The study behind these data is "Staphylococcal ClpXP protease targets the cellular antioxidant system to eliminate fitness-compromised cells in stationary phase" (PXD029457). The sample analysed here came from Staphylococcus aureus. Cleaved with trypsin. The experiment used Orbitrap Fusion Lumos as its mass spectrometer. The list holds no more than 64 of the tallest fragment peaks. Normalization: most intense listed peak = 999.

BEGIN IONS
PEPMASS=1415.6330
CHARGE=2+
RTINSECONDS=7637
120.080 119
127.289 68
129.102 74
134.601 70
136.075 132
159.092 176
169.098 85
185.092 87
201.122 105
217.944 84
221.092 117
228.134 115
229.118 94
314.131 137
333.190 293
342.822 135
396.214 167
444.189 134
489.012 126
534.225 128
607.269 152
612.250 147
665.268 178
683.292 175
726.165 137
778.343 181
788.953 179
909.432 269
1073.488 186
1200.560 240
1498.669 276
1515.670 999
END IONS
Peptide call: GYTTEMLINYEPSMQYFNEWWK
Conf.: 0.60
Measured neutral mass: 2829.251 Da
Peak identities:
* 120.080 = imm F
* 129.102 = y1-H2O
* 136.075 = imm Y
* 159.092 = imm W
* 185.092 = int(PS)
* 221.092 = b2
* 228.134 = int(IN)
* 314.131 = int(EPS)
* 333.190 = y2
* 444.189 = int(PSMQ)
* 534.225 = b5-H2O
* 665.268 = b6-H2O
* 778.343 = b7-H2O
* 909.432 = b8
* 1200.560 = y8
* 1498.669 = y11-NH3
* 1515.670 = y11